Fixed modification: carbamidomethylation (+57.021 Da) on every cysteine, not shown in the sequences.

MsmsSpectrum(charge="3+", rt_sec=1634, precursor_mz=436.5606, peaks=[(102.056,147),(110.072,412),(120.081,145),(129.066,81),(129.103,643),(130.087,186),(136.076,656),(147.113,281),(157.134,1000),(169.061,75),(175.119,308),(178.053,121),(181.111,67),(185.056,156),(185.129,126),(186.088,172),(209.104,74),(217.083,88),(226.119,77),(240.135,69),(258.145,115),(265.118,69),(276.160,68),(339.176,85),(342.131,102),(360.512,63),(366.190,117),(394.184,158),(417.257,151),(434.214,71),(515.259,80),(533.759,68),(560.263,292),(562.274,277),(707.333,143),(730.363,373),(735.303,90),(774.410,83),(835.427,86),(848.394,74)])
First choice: none found

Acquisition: Digestion protease: trypsin. Instrument: Q Exactive; fragmentation: HCD.